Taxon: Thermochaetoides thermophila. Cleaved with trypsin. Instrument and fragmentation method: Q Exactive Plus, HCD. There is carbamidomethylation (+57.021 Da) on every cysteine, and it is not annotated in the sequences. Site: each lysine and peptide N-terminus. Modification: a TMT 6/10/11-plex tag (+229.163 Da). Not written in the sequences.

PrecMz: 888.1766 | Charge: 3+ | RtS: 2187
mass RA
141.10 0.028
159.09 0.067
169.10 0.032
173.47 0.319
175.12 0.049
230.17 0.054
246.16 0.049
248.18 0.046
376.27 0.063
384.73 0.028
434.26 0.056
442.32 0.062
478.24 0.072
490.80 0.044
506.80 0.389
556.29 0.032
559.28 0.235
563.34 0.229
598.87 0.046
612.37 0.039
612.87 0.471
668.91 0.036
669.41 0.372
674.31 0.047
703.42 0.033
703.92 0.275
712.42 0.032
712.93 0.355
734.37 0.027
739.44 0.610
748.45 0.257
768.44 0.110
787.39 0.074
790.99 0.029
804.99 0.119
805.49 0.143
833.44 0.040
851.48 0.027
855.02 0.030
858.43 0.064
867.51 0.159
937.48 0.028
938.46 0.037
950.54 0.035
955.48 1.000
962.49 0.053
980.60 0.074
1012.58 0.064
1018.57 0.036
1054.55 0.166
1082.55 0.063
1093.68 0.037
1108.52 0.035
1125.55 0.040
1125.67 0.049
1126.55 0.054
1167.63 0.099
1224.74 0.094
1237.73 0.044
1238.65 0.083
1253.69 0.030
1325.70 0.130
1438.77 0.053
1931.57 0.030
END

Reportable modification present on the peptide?
No modification to report.

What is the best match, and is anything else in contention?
{"KFYDIVLSALVPALDSPEAR": 0.99}

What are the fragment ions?
int. PA-CO	141.10
int. PA	169.10
y1	175.12
tag ion	230.17
y2	246.16
y9++	478.24
b4++	506.80
y5	559.28
b5++	563.34
b6++	612.87
b7++	669.41
y6	674.31
b8-H2O++	703.92
b8++	712.93
b9-H2O++	739.44
b9++	748.45
y7	787.39
b10++	804.99
b10++ isotope	805.49
y8	858.43
y9-NH3	938.46
y9	955.48
b4	1012.58
y10	1054.55
b5	1125.67
y11	1167.63
b6	1224.74
y13	1325.70
y14	1438.77

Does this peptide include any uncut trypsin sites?
Cleavage did not occur after K1; the total is 1.